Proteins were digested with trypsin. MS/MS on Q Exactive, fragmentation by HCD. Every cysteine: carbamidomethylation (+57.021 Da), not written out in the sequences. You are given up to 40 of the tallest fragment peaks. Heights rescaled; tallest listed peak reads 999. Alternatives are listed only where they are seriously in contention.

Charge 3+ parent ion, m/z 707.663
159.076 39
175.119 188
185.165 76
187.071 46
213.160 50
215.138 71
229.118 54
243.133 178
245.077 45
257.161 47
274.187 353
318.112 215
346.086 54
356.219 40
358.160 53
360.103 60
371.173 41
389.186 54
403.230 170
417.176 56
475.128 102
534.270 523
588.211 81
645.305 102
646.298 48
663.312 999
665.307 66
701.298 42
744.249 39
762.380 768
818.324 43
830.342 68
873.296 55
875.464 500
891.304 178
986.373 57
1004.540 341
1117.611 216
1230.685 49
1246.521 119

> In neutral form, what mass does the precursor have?
Mass (neutral) 2119.967 Da, computed as (m/z − 1.00728) × 3.

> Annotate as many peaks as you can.
175.119: y1 +R
274.187: y2 +V
403.230: y3 +E
534.270: y4 +M
663.312: y5 +E
762.380: y6 +V
875.464: y7 +L
1230.685: y10 +ILE
187.071: b2 +AD
318.112: b3 +M
417.176: b4 +V
891.304: b8
1246.521: b11 +ILE
257.161: y2-NH3
645.305: y5-H2O
744.249: b7-H2O
873.296: b8-H2O
986.373: b9-H2O
159.076: a2
389.186: a4
185.165: internal LV-CO
213.160: internal LV
215.138: internal EI-CO
229.118: internal VE
243.133: internal EI
245.077: internal DE
346.086: internal DDD
356.219: internal EIL
358.160: internal DEI
360.103: internal DDE
475.128: internal DDDE

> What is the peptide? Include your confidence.
ADMVDDDEILELVEMEVR
Certainty: 99%
Competing matches: none close

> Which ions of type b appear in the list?
b2, b3, b4, b8 and b11.

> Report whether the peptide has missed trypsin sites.
Missed cleavages: none.